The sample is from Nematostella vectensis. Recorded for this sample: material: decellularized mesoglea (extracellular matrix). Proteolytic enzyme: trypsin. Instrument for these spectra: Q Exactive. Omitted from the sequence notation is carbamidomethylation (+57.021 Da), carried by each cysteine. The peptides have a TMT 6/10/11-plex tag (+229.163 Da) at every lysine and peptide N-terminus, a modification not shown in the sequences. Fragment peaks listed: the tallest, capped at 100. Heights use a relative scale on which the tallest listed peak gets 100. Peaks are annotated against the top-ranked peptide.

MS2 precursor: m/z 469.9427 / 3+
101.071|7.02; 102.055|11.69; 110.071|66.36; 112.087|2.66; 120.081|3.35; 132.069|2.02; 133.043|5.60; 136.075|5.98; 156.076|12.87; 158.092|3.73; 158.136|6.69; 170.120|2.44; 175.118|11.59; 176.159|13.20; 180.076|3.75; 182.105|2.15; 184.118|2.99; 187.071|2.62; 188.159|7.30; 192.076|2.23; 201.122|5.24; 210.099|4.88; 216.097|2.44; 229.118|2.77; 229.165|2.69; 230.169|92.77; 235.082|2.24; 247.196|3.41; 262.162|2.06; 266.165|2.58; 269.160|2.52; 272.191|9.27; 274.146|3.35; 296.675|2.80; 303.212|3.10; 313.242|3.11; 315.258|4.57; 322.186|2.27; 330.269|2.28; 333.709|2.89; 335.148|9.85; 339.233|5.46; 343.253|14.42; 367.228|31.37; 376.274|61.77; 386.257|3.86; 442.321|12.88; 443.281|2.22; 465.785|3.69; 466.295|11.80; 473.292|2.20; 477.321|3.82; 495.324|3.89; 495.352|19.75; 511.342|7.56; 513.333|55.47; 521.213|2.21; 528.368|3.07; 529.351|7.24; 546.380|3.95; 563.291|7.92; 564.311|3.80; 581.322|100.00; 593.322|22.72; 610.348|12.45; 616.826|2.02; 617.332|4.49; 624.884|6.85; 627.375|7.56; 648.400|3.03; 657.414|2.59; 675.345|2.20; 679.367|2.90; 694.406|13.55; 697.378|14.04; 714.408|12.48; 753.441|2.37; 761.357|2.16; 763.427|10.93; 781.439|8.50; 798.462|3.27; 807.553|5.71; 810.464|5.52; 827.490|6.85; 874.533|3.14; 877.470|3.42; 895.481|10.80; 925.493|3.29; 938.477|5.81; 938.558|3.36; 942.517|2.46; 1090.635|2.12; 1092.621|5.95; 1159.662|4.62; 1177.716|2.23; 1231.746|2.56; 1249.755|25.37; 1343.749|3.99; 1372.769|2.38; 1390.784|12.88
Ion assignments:
- y1, 376.274
- y2, 513.333
- y3, 627.375
- y4, 714.408
- y5, 827.490
- y6, 942.517
- b1, 367.228
- b1^2, 184.118
- b2, 466.295
- b3, 581.322
- b4, 694.406
- b5, 781.439
- b6, 895.481
- y2-H2O, 495.324
- y3-NH3, 610.348
- y4-NH3, 697.378
- y5-NH3, 810.464
- y6-NH3, 925.493
- b5-H2O, 763.427
- b6-H2O, 877.470
- a1, 339.233
- a5, 753.441
- int(LS), 201.122
- int(DL), 229.118
- H immonium, 110.071
- intact tag, 230.169
Rank 1: HVDLSNHK
Confidence in the match: 0.99
Lower-ranked matches: none in contention
PTMs: only the fixed ones | Elemental formula: C56[13C]8H104N16[15N]2O17 | Monoisotopic mass: 1406.8036 Da | Share of listed intensity explained: 58% | Cleavages seen: 7 of 7 | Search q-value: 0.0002 | From protein: Cullin-associated NEDD8-dissociated protein 1 (NEMVEDRAFT_v1g128552, A7SR99) | Measured neutral mass: 1406.806 Da | Residues whose order the peaks leave open: none